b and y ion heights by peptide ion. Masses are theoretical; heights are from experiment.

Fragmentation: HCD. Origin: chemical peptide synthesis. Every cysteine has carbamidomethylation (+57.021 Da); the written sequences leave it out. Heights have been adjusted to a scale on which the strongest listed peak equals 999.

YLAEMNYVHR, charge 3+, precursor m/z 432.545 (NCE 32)
156.59,20 [y2++] 175.12,819 [y1] 206.13,30 [y3++] 277.15,260 [b2] 287.66,50 [y4++] 312.18,759 [y2] 344.68,80 [y5++] 410.20,230 [y6++]
411.25,729 [y3] 474.72,100 [y7++] 477.23,40 [b4] 510.24,180 [y8++] 566.78,40 [y9++] 574.31,649 [y4] 608.27,10 [b5] 688.35,999 [y5]
722.32,10 [b6] 819.39,879 [y6] 948.44,270 [y7] 1019.47,140 [y8]

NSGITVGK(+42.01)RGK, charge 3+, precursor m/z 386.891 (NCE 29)
147.11,50 [y1] 202.08,110 [b2] 204.13,10 [y2] 259.10,20 [b3] 294.18,220 [y5++] 343.72,350 [y6++] 360.24,40 [y3] 394.24,999 [y7++]
450.78,260 [y8++] 479.30,200 [y9++] 522.81,180 [y10++] 530.34,60 [y4] 587.36,959 [y5] 686.43,320 [y6] 787.48,410 [y7]

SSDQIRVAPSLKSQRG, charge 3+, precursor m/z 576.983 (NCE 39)
175.07,200 [b2] 232.14,40 [y2] 288.17,80 [y5++] 290.10,50 [b3] 344.17,140 [b6++] 344.71,30 [y6++] 360.20,100 [y3] 388.22,50 [y7++]
393.71,30 [b7++] 418.16,70 [b4] 429.23,40 [b8++] 436.75,120 [y8++] 447.23,999 [y4] 472.27,30 [y9++] 477.75,30 [b9++] 531.24,30 [b5]
575.33,739 [y5] 599.85,60 [y11++] 656.40,160 [y12++] 687.34,240 [b6] 688.41,230 [y6] 720.43,290 [y13++] 775.44,340 [y7] 777.94,370 [y14++]
786.41,170 [b7] 821.46,220 [y15++] 857.45,330 [b8] 872.49,450 [y8] 943.53,100 [y9] 1041.53,180 [b10] 1154.62,30 [b11]

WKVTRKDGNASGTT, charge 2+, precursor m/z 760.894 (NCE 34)
120.07,229 [y1] 221.11,279 [y2] 315.18,524 [b2] 414.25,442 [b3] 543.30,164 [b9++] 578.81,344 [b10++] 603.81,131 [y12++] 622.33,442 [b11++]
650.84,360 [b12++] 667.85,164 [y13++] 671.40,213 [b5] 701.37,737 [b13++] 799.49,197 [b6] 850.39,82 [y9] 914.52,459 [b7] 971.54,131 [b8]
1085.59,279 [b9] 1107.54,557 [y11] 1156.62,246 [b10] 1206.61,999 [y12] 1243.65,115 [b11] 1300.68,164 [b12] 1334.70,131 [y13]

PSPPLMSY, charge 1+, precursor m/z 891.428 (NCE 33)
185.09,20 [b2] 269.11,20 [y2] 282.14,20 [b3] 379.20,20 [b4] 400.15,20 [y3] 492.28,40 [b5] 610.29,100 [y5] 623.32,50 [b6]
707.34,999 [y6] 710.35,20 [b7] 794.38,20 [y7]

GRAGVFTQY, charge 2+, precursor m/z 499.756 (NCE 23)
182.08,999 [y1] 294.67,20 [b6++] 310.14,190 [y2] 345.19,140 [b7++] 409.22,180 [b8++] 411.19,90 [y3] 441.26,220 [b5] 558.26,40 [y4]
588.33,559 [b6] 689.37,490 [b7] 817.43,709 [b8]

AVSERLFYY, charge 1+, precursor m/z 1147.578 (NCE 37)
171.11,549 [b2] 258.14,410 [b3] 345.14,170 [y2] 387.19,150 [b4] 543.29,999 [b5] 656.37,170 [b6] 761.40,320 [y5] 803.44,150 [b7]
890.44,80 [y6] 966.50,190 [b8] 977.47,70 [y7]

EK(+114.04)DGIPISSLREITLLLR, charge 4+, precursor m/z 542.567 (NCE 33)
175.12,30 [y1] 288.20,10 [y2] 372.19,30 [b2] 377.69,30 [b6++] 401.29,20 [y3] 487.21,10 [b3] 504.32,240 [y13+++] 514.37,20 [y4]
544.24,10 [b4] 563.87,20 [y9++] 607.39,80 [y10++] 615.42,30 [y5] 650.90,999 [y11++] 657.32,150 [b5] 707.44,290 [y12++] 754.37,10 [b6]
755.97,430 [y13++] 857.55,20 [y7]

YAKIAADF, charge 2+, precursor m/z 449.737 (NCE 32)
166.09,999 [y1] 235.11,240 [b2] 281.11,310 [y2] 363.20,120 [b3] 476.29,210 [b4] 547.32,160 [b5] 618.36,90 [b6] 664.37,180 [y6]
733.39,160 [b7] 735.40,150 [y7]

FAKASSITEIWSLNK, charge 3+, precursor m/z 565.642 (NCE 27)
147.11,90 [y1] 219.11,50 [b2] 261.16,140 [y2] 324.18,60 [y5++] 347.21,20 [b3] 374.24,100 [y3] 380.72,100 [y6++] 403.72,130 [b8++]
418.24,20 [b4] 445.24,60 [y7++] 461.27,410 [y4] 468.25,110 [b9++] 495.77,80 [y8++] 505.28,30 [b5] 524.79,30 [b10++] 592.31,190 [b6]
617.83,30 [b11++] 647.35,999 [y5] 705.39,260 [b7] 738.91,20 [y13++] 760.44,440 [y6] 774.43,20 [y14++] 806.44,90 [b8] 889.48,270 [y7]
935.48,380 [b9] 990.53,180 [y8] 1048.57,100 [b10]

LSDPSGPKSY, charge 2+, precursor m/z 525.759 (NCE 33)
182.08,110 [y1] 201.12,210 [b2] 269.11,100 [y2] 316.15,120 [b3] 368.19,420 [y7++] 397.21,30 [y3] 425.70,60 [y8++] 494.26,170 [y4]
551.28,230 [y5] 557.26,10 [b6] 638.31,250 [y6] 735.37,999 [y7] 850.39,220 [y8] 869.44,20 [b9] 937.43,300 [y9]

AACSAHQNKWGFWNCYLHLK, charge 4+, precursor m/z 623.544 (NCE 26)
143.08,255 [b2] 147.11,122 [y1] 199.13,22 [y3++] 260.20,111 [y2] 303.11,89 [b3] 397.26,100 [y3] 417.22,55 [y6++] 474.24,44 [y7++]
510.34,155 [y4] 553.58,33 [b14+++] 567.28,89 [y8++] 577.76,33 [b10++] 669.33,44 [y10++] 673.40,178 [y5] 677.67,89 [y15+++] 679.81,33 [b12++]
701.34,67 [y16+++] 730.35,266 [y17+++] 744.66,44 [b18+++] 762.37,100 [y11++] 772.85,78 [b13++] 782.35,22 [b19+++] 783.70,999 [y18+++] 807.38,244 [y19+++]
826.41,22 [y12++] 829.87,89 [b14++] 833.43,155 [y6] 840.34,33 [b8] 947.48,144 [y7] 968.44,22 [b9] 1133.56,44 [y8]